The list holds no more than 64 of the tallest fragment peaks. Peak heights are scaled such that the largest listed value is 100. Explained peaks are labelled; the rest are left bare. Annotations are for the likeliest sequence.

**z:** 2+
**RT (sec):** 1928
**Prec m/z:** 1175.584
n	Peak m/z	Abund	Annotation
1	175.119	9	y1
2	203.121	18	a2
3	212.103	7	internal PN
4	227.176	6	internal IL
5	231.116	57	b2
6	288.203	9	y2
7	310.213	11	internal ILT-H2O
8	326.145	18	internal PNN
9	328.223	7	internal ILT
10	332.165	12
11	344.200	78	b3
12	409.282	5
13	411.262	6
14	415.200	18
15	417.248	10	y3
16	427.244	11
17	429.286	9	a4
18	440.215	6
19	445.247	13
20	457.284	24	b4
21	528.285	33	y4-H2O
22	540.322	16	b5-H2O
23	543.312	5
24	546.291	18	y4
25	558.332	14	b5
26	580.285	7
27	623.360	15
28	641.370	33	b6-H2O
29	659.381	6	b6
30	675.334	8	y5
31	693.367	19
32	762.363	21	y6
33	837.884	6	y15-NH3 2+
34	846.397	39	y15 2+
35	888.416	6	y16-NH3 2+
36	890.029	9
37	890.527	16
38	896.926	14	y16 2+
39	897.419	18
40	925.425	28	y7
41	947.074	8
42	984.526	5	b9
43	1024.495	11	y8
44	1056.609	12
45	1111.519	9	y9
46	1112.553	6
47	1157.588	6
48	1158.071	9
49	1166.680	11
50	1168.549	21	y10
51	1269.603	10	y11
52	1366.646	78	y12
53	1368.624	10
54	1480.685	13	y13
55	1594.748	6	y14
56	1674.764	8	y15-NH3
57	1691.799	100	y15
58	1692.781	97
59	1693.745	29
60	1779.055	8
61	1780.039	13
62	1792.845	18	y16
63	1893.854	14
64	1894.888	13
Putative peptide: MVILTTPNNPTGSVYSEEELR
Estimated confidence: 99%
Formula: C101H164N26O36S
From protein: Aminotransferase (Amuc_1589, B2ULM2)
Taxon: Akkermansia muciniphila
Measured neutral mass: 2349.153 Da

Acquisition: Species of origin: Akkermansia muciniphila ATCC BAA-835. Sample conditions: strain: MucT (ATCC BAA-835); material: cells; medium: basal medium; treatment: vehicle control; time: 12 h. Proteins were subjected to digestion with trypsin. Peptides were fragmented with HCD and the spectra were recorded on Orbitrap Exploris 480.